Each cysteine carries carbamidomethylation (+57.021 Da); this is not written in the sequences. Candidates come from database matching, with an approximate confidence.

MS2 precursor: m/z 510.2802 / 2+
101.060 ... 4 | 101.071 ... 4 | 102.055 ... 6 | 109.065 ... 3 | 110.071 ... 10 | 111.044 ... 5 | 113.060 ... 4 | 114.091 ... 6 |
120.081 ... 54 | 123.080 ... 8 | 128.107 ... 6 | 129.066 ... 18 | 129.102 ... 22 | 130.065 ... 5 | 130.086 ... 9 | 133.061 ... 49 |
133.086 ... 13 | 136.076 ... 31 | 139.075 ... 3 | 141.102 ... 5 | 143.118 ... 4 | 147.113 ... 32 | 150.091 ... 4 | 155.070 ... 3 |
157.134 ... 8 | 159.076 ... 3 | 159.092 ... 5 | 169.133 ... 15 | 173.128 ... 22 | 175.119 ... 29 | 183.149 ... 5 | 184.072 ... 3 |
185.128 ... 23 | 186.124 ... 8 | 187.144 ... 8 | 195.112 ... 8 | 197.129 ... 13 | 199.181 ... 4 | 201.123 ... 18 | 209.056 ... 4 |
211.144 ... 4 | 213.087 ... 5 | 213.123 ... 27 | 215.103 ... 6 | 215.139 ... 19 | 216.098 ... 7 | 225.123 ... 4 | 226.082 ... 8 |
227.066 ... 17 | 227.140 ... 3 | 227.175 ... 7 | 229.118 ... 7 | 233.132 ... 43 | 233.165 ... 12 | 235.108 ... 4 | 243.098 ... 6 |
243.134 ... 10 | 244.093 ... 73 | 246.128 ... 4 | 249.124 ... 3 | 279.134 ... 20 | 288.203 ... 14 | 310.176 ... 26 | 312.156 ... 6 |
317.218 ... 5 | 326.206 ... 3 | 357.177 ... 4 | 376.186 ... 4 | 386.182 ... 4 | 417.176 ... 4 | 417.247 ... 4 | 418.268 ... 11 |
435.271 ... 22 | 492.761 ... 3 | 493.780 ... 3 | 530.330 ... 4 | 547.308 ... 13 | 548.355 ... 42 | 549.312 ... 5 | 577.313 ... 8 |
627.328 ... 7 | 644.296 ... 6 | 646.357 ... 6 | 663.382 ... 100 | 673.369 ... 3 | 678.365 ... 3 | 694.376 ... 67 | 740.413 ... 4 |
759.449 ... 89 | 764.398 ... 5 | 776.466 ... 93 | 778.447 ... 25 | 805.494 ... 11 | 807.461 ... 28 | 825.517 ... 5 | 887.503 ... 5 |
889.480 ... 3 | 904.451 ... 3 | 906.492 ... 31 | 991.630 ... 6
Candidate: DQIDLFLR
How sure: 0.99
PTMs: none | Formula: C46H74N12O14 | Precursor mass error: +1.1 ppm | Intensity explained: 33% | Cleavages seen: 6 of 7 | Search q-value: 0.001 | Residues the ladder does not order: D1-Q2
Peak identities: 101.071 Imm-Q | 120.081 Imm-F | 175.119 y1 | 216.098 a2 | 226.082 b2-H2O | 227.066 b2-NH3 | 244.093 b2 | 288.203 y2 | 357.177 b3 | 376.186 DLF internal | 435.271 y3 | 548.355 y4 | 646.357 y5-NH3 | 663.382 y5 | 776.466 y6 | 887.503 y7-NH3

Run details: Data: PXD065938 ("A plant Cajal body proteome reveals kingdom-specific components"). The sample comes from Nicotiana benthamiana. Sample conditions: material: leaf nuclear fractions and isolated Cajal bodies; extract: fluorescence-activated sorted nuclei and particles, crosslink reversed; method: label-free, Orbitrap Exploris 480, top20 HCD; pooled peak list. Digestion was done with trypsin. Charge deconvolution was applied to those fragments whose charge was readable.